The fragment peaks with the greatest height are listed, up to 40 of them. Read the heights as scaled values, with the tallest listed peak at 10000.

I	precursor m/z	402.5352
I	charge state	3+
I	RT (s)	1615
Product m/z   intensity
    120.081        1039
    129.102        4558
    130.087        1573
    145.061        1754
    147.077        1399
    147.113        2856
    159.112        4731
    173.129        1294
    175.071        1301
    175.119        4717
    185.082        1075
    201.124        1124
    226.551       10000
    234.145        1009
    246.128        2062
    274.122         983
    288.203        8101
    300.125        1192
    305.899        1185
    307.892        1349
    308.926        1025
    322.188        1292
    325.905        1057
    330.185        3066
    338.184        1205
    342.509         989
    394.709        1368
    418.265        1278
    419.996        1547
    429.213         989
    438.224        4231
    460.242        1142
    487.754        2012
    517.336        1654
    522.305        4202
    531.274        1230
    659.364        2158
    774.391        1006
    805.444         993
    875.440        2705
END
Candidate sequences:
  GSSVTDHSIFR (near certain, 99%)
PTMs: none
Calculated mass: 1204.5836 Da
Error: +0.1 ppm
Intensity explained: 36%
Bonds covered: 8 of 10
Order taken from the database: G1-S2, S8-I9
Peak labels: 120.081 -> Imm-F, 145.061 -> b(2), 175.119 -> y(1), 322.188 -> y(2), 330.185 -> y(5)++, 338.184 -> internal HSI, 429.213 -> y(7)-H2O++, 438.224 -> y(7)++, 487.754 -> y(8)++, 522.305 -> y(4), 531.274 -> y(9)++, 659.364 -> y(5), 774.391 -> y(6), 875.440 -> y(7)

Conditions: The sample originates from Fomitopsis pinicola. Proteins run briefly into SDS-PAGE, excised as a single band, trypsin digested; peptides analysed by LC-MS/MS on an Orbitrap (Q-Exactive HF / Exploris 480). Protein digestion was performed with trypsin. Acquired on Orbitrap Exploris 480.